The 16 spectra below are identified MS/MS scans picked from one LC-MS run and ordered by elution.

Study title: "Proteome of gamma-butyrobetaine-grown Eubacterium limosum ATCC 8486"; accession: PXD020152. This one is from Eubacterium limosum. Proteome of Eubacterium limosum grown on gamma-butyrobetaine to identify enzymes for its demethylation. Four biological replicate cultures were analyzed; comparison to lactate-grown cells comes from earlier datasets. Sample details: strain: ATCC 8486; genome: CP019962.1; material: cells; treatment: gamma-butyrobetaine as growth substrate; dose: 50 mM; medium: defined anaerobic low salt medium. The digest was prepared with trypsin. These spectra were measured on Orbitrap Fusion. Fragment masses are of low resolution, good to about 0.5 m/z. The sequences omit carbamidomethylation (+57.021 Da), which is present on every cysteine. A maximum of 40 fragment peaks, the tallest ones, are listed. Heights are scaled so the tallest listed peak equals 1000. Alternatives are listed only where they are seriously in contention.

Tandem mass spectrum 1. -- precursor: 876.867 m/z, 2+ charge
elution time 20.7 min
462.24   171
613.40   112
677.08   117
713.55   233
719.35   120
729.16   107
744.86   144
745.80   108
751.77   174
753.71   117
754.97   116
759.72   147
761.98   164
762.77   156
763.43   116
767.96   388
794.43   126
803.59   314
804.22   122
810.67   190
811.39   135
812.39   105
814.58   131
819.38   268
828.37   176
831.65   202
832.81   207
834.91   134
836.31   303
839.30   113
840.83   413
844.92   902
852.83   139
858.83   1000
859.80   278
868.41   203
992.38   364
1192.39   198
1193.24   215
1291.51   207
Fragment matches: [(462.24, "y4+"), (677.08, "b5+"), (992.38, "b8+ +AED"), (1192.39, "b10+ +AE"), (1291.51, "b11+ +V"), (767.96, "b13++ +KD"), (803.59, "y14++ or b14++")]
Call: M[+15.9949]EREDAEDAEVKDAE
Probability: 0.90
Calculated mass: 1751.7156 Da; Intensity explained: 20%; Order not fixed by the main ion series: M1-D5, A6-D8, A9-E10, K12-D13, A14-E15

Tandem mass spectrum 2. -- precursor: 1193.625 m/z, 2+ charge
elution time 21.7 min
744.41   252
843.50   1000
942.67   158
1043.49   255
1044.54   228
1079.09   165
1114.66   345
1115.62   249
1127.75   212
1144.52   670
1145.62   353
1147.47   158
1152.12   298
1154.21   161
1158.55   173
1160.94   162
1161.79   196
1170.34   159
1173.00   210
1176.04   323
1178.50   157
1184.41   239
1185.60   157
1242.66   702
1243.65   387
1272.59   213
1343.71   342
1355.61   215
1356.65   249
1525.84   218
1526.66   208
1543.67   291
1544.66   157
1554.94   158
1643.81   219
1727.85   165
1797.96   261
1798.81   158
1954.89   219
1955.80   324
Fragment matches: [(744.41, "y7+"), (843.50, "y8+ +V"), (942.67, "y9+ +V"), (1043.49, "y10+ +T"), (1114.66, "y11+ +A"), (1242.66, "y13+ +GA"), (1355.61, "y14+ +L"), (1554.94, "y16+ +AQ"), (1797.96, "y19+ +AGD"), (1079.09, "y22++ +IFV"), (1144.52, "b11+"), (1272.59, "b13+ +GA"), (1343.71, "b14+ +A"), (1543.67, "b16+ +TV"), (1954.89, "b20+"), (1525.84, "b16-H2O+"), (1115.62, "y11+ isotope"), (1145.62, "b11+ isotope"), (1243.65, "y13+ isotope"), (1526.66, "b16-H2O+ isotope"), (1544.66, "b16+ isotope"), (1798.81, "y19+ isotope"), (1955.80, "b20+ isotope")]
Call: DNIFVAGDAQLGAATVVQAIADAR
Probability: 0.99
Calculated mass: 2385.2288 Da; Intensity explained: 68%; Order not fixed by the main ion series: D1-N2, I3-V5, A6-D8, A9-Q10, G12-A13, Q18-I20, A21-R24

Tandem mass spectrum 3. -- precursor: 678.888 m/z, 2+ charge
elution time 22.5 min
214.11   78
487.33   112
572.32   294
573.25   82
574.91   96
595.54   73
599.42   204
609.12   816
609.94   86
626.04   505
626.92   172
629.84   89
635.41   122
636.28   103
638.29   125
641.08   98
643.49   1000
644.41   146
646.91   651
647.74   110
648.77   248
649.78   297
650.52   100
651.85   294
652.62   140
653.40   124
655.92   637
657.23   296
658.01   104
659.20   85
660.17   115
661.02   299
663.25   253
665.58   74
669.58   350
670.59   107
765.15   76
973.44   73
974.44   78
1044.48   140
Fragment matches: [(487.33, "y4+"), (973.44, "y9+"), (1044.48, "y10+ +A"), (572.32, "y11++ +V"), (214.11, "b2+ +NV"), (626.04, "b7+"), (609.12, "b7-NH3+"), (669.58, "p-H2O++"), (609.94, "b7-NH3+ isotope"), (626.92, "b7+ isotope")]
Call: NVVAGANPM[+15.9949]VLKK
Probability: 0.90
Calculated mass: 1355.7595 Da; Intensity explained: 30%; Order not fixed by the main ion series: N1-V2, G5-N7, P8-M9, V10-K13

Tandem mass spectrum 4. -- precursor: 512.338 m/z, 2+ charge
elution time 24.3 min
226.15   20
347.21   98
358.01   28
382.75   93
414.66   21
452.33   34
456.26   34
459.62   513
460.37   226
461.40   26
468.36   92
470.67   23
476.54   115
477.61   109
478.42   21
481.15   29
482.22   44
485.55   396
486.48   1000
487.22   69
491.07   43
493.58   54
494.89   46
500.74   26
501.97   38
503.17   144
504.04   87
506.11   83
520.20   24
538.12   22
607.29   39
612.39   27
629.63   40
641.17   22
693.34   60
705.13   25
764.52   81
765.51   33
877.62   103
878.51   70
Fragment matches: [(468.36, "b4+"), (693.34, "b6+ +PQ"), (347.21, "b6++"), (764.52, "b7+ +A"), (382.75, "b7++"), (877.62, "b8+ +I"), (503.17, "p-H2O++"), (765.51, "b7+ isotope"), (878.51, "b8+ isotope")]
Call: RVVLPQAIK
Probability: 0.98
Calculated mass: 1022.6600 Da; Intensity explained: 19%; Order not fixed by the main ion series: R1-L4, P5-Q6

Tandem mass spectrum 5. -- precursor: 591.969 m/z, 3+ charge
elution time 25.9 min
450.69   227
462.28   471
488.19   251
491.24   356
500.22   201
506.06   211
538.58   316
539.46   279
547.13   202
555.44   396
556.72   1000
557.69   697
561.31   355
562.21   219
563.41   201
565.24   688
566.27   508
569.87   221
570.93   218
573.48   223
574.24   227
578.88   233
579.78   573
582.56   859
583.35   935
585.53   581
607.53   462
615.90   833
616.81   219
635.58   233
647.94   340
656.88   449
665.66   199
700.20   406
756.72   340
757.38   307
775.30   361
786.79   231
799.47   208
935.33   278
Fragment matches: [(462.28, "y4+"), (561.31, "y5+ +V"), (775.30, "y7+ +DV"), (488.19, "y9++ +TV"), (700.20, "b6+"), (799.47, "b7+ +V"), (450.69, "b8++ +T"), (607.53, "b11++ +VDV"), (656.88, "b12++ +V"), (500.22, "b9++ or a4+")]
Call: LREEDGVTVDVVGEEK
Probability: 0.99
Calculated mass: 1772.8792 Da; Intensity explained: 22%; Order not fixed by the main ion series: L1-G6, D10-V11, G13-K16

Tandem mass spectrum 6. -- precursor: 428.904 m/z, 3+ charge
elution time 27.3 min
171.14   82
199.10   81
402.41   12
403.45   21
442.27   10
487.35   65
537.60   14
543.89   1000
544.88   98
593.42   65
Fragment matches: [(487.35, "y8++"), (543.89, "y9++ +L"), (593.42, "y10++ +V"), (199.10, "b2+ +VV"), (171.14, "a2+")]
Call: VVLLFGEQHDK
Probability: 0.90
Calculated mass: 1283.6874 Da; Intensity explained: 89%; Order not fixed by the main ion series: L4-K11

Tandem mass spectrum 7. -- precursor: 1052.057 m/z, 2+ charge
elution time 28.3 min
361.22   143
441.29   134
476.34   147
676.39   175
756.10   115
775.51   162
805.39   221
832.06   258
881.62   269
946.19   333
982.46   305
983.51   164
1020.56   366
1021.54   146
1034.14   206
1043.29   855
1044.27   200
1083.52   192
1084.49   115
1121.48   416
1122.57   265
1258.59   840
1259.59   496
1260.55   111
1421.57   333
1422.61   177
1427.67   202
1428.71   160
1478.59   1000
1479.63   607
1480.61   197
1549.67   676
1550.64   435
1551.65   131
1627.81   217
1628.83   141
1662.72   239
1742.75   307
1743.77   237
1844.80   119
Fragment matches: [(361.22, "y3+ +TIK"), (476.34, "y4+ +D"), (676.39, "y6+ +TV"), (805.39, "y7+ +E"), (1020.56, "y9+ +SQ"), (1121.48, "y10+ +T"), (1258.59, "y11+ +H"), (1421.57, "y12+ +Y"), (1478.59, "y13+ +G"), (1549.67, "y14+ +A"), (775.51, "y14++"), (1662.72, "y15+ +I"), (832.06, "y15++"), (881.62, "y16++ +V"), (946.19, "y17++ +E"), (441.29, "b4+"), (982.46, "b9+"), (1083.52, "b10+ +T"), (1427.67, "b13+ +SQE"), (1627.81, "b15+ +TV"), (1742.75, "b16+ +D"), (1043.29, "p-H2O++"), (983.51, "b9+ isotope"), (1021.54, "y9+ isotope"), (1084.49, "b10+ isotope"), (1122.57, "y10+ isotope"), (1259.59, "y11+ isotope"), (1422.61, "y12+ isotope"), (1428.71, "b13+ isotope"), (1479.63, "y13+ isotope"), (1550.64, "y14+ isotope"), (1628.83, "b15+ isotope"), (1743.77, "b16+ isotope")]
Call: LVEVIAGYHTSQETVDTIK
Probability: 0.99
Calculated mass: 2102.0895 Da; Intensity explained: 91%; Order not fixed by the main ion series: L1-V2, S11-Q12, T14-V15, T17-K19

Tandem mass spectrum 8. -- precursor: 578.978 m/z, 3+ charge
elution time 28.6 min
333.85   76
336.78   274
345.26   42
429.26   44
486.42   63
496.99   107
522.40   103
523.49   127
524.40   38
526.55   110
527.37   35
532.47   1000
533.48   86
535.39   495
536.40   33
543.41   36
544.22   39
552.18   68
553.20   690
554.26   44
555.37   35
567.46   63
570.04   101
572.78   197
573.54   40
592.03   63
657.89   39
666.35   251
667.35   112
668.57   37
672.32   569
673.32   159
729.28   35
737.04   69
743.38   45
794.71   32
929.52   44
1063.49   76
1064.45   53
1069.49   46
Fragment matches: [(672.32, "y6+"), (336.78, "y6++"), (743.38, "y7+ +A"), (429.26, "y8++ +N"), (1069.49, "y10+ +PD"), (535.39, "y10++"), (592.03, "y11++ +L"), (553.20, "b4+"), (666.35, "b5+ +L"), (333.85, "b5++"), (496.99, "b8++ +PDN"), (1063.49, "b9+ +A"), (532.47, "b9++"), (523.49, "b9-H2O++"), (526.55, "y10-H2O++ or y10-NH3++"), (554.26, "b4+ isotope"), (667.35, "b5+ isotope"), (673.32, "y6+ isotope"), (1064.45, "b9+ isotope")]
Call: RPWILPDNAPAEEVK
Probability: 0.99
Calculated mass: 1733.9101 Da; Intensity explained: 78%; Order not fixed by the main ion series: R1-I4, P6-D7, P10-K15

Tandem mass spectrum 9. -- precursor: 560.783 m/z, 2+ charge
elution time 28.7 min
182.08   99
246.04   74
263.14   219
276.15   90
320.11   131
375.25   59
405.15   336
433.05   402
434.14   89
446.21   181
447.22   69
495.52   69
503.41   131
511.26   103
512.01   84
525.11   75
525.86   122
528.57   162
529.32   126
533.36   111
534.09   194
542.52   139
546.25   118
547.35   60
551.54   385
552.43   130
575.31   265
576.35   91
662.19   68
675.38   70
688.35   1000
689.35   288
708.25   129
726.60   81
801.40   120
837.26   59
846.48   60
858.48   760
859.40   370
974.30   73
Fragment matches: [(276.15, "y2+ +EK"), (375.25, "y3+ +V"), (446.21, "y4+ +A"), (575.31, "y5+ +E"), (688.35, "y6+ +L"), (801.40, "y7+ +I"), (858.48, "y8+ +G"), (503.41, "y9++ +M[+15.9949]"), (263.14, "b2+ +DM[+15.9949]"), (320.11, "b3+ +G"), (433.05, "b4+ +I"), (546.25, "b5+ +L"), (675.38, "b6+ +E"), (974.30, "b9+ +AVE"), (246.04, "b2-NH3+"), (405.15, "a4+"), (551.54, "p-H2O++"), (434.14, "b4+ isotope"), (447.22, "y4+ isotope"), (576.35, "y5+ isotope"), (689.35, "y6+ isotope"), (859.40, "y8+ isotope")]
Call: DM[+15.9949]GILEAVEK
Probability: 0.99
Calculated mass: 1119.5482 Da; Intensity explained: 74%; Order not fixed by the main ion series: none

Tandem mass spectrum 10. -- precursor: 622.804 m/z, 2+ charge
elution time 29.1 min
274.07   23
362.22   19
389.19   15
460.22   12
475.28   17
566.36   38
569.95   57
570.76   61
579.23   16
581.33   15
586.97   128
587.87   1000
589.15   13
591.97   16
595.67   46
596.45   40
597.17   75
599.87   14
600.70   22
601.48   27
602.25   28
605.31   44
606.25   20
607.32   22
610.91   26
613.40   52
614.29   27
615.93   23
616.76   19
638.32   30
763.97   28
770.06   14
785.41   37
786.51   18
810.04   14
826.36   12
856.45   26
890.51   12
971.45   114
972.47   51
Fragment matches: [(362.22, "y4+"), (638.32, "y6+ +YI"), (785.41, "y7+ +F"), (856.45, "y8+ +A"), (971.45, "y9+ +D"), (566.36, "y10++ +C"), (274.07, "b2+ +LC"), (607.32, "b5+ +DAF"), (786.51, "y7+ isotope"), (972.47, "y9+ isotope")]
Call: LCDAFYIGGTK
Probability: 0.99
Calculated mass: 1243.5907 Da; Intensity explained: 17%; Order not fixed by the main ion series: Y6-I7, G8-K11

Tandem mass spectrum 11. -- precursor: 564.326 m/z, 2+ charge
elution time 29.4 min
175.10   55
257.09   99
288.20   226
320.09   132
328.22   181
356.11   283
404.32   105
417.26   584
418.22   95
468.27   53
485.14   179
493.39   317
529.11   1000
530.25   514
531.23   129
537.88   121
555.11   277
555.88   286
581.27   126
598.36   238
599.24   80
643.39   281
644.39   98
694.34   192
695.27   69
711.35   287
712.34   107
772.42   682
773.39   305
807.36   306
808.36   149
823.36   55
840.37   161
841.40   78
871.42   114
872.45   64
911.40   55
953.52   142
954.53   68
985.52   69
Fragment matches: [(175.10, "y1+ +R"), (288.20, "y2+ +I"), (417.26, "y3+ +E"), (643.39, "y5+ +LI"), (772.42, "y6+ +E"), (871.42, "y7+ +V"), (985.52, "y8+ +N"), (493.39, "y8++"), (529.11, "y9++ +A"), (257.09, "b3+ +AAN"), (356.11, "b4+ +V"), (485.14, "b5+ +E"), (598.36, "b6+ +L"), (711.35, "b7+ +I"), (840.37, "b8+ +E"), (953.52, "b9+ +I"), (468.27, "b5-NH3+"), (581.27, "b6-NH3+"), (694.34, "b7-NH3+"), (823.36, "b8-NH3+"), (328.22, "a4+"), (555.11, "p-H2O++"), (418.22, "y3+ isotope"), (599.24, "b6+ isotope"), (644.39, "y5+ isotope"), (695.27, "b7-NH3+ isotope"), (712.34, "b7+ isotope"), (773.39, "y6+ isotope"), (841.40, "b8+ isotope"), (872.45, "y7+ isotope"), (954.53, "b9+ isotope")]
Call: AANVELIEIR
Probability: 0.99
Calculated mass: 1126.6346 Da; Intensity explained: 79%; Order not fixed by the main ion series: none

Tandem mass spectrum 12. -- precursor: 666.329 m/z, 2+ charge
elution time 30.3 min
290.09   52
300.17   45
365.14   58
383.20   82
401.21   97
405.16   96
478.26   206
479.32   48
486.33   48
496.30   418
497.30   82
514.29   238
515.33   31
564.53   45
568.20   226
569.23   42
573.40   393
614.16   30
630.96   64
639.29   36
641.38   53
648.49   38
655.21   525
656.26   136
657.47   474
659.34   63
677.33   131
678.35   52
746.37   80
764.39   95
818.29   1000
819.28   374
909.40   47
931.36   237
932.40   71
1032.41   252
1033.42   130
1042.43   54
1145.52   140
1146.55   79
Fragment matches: [(290.09, "y2+ +DR"), (405.16, "y3+ +D"), (568.20, "y4+ +Y"), (655.21, "y5+ +S"), (818.29, "y6+ +Y"), (931.36, "y7+ +L"), (1032.41, "y8+ +T"), (1145.52, "y9+ +L"), (573.40, "y9++"), (300.17, "b3+ +SVL"), (401.21, "b4+ +T"), (514.29, "b5+ +L"), (677.33, "b6+ +Y"), (764.39, "b7+ +S"), (1042.43, "b9+ +YD"), (383.20, "b4-H2O+"), (496.30, "b5-H2O+"), (659.34, "b6-H2O+"), (746.37, "b7-H2O+"), (909.40, "b8-H2O+"), (486.33, "a5+"), (657.47, "p-H2O++"), (497.30, "b5-H2O+ isotope"), (515.33, "b5+ isotope"), (569.23, "y4+ isotope"), (656.26, "y5+ isotope"), (678.35, "b6+ isotope"), (819.28, "y6+ isotope"), (932.40, "y7+ isotope"), (1033.42, "y8+ isotope"), (1146.55, "y9+ isotope")]
Call: SVLTLYSYDDR
Probability: 0.99
Calculated mass: 1330.6405 Da; Intensity explained: 91%; Order not fixed by the main ion series: S1-V2, D10-R11

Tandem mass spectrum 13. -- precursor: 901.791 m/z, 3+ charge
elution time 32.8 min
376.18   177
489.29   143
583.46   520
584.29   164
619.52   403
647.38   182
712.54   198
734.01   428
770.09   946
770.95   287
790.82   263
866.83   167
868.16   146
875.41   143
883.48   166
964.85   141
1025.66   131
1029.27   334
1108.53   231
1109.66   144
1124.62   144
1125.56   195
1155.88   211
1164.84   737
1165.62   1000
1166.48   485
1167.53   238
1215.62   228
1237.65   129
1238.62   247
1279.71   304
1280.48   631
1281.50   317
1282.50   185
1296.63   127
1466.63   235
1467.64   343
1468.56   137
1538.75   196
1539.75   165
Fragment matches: [(376.18, "y3+ +TQK"), (489.29, "y4+ +I"), (647.38, "y6+ +GT"), (1165.62, "y10+"), (583.46, "y10++"), (1280.48, "y11+ +D"), (1466.63, "y12+ +W"), (734.01, "y12++"), (790.82, "y13++ +I"), (1124.62, "b12+"), (1237.65, "b13+ +I"), (619.52, "b13++"), (712.54, "b14++ +W"), (1538.75, "b15+ +D"), (770.09, "b15++"), (964.85, "b18++ +PEY"), (1029.27, "b19++ +E"), (1164.84, "b22++ +GTI"), (1166.48, "y10+ isotope"), (1281.50, "y11+ isotope"), (1539.75, "b15+ isotope")]
Call: GALKPGSDADIVIWDPEYEGTITQK
Probability: 0.90
Calculated mass: 2702.3439 Da; Intensity explained: 67%; Order not fixed by the main ion series: G1-V12, P16-Y18, G20-T21, T23-K25

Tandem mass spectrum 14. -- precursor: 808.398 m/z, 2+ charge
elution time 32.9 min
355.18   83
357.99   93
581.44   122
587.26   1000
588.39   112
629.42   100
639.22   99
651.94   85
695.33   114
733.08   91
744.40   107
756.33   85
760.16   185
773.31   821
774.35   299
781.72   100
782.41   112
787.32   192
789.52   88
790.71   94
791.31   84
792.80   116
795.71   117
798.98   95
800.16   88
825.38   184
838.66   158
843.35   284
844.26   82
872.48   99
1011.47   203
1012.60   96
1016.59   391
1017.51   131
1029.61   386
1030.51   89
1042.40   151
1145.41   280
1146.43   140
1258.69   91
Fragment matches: [(587.26, "y5+"), (773.31, "y6+ +W"), (872.48, "y7+ +V"), (1016.59, "y9+ +GS"), (1145.41, "y10+ +E"), (1258.69, "y11+ +I"), (357.99, "b3+ +EDL"), (744.40, "b7+"), (843.35, "b8+ +V"), (1029.61, "b9+ +W"), (756.33, "y6-NH3+"), (639.22, "b6-H2O+"), (825.38, "b8-H2O+"), (1011.47, "b9-H2O+"), (629.42, "a6+"), (588.39, "y5+ isotope"), (774.35, "y6+ isotope"), (844.26, "b8+ isotope"), (1012.60, "b9-H2O+ isotope"), (1017.51, "y9+ isotope"), (1030.51, "b9+ isotope"), (1146.43, "y10+ isotope")]
Call: EDLIEGSVWPEDVK
Probability: 0.90
Calculated mass: 1614.7777 Da; Intensity explained: 71%; Order not fixed by the main ion series: E1-L3, G6-S7, P10-K14

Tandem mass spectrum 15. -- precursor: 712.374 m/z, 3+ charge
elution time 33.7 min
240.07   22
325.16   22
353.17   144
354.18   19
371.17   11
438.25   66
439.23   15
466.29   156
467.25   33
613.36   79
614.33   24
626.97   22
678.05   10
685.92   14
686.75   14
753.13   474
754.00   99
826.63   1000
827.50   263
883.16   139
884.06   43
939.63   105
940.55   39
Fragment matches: [(753.13, "y12++"), (826.63, "y13++ +F"), (883.16, "y14++ +I"), (939.63, "y15++ +L"), (626.97, "y15+++"), (371.17, "b3+ +EQL"), (240.07, "b2-H2O+"), (353.17, "b3-H2O+"), (466.29, "b4-H2O+"), (613.36, "b5-H2O+"), (354.18, "b3-H2O+ isotope")]
Call: EQLIFPEIDYDKVEQIR
Probability: 0.90
Calculated mass: 2134.0946 Da; Intensity explained: 77%; Order not fixed by the main ion series: E1-Q2, P6-R17

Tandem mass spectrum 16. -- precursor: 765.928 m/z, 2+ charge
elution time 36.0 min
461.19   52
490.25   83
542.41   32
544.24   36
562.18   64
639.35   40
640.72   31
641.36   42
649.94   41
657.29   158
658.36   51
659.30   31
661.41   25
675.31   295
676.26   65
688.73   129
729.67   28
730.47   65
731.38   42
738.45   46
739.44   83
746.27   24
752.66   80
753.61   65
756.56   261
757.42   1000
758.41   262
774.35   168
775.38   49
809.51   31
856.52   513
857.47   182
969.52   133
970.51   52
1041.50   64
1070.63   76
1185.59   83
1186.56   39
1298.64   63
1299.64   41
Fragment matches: [(490.25, "y4+"), (757.42, "y7+ +PAV"), (856.52, "y8+ +V"), (969.52, "y9+ +L"), (1070.63, "y10+ +T"), (1185.59, "y11+ +D"), (1298.64, "y12+ +L"), (649.94, "y12++"), (461.19, "b4+"), (562.18, "b5+ +T"), (675.31, "b6+ +L"), (774.35, "b7+ +V"), (1041.50, "b10+ +PAV"), (739.44, "y7-H2O+"), (544.24, "b5-H2O+"), (657.29, "b6-H2O+"), (658.36, "b6-H2O+ isotope"), (676.26, "b6+ isotope"), (758.41, "y7+ isotope"), (775.38, "b7+ isotope"), (857.47, "y8+ isotope"), (970.51, "y9+ isotope"), (1186.56, "y11+ isotope"), (1299.64, "y12+ isotope")]
Call: TMLDTLVPAVETLK
Probability: 0.99
Calculated mass: 1529.8375 Da; Intensity explained: 79%; Order not fixed by the main ion series: T1-M2, P8-V10, E11-K14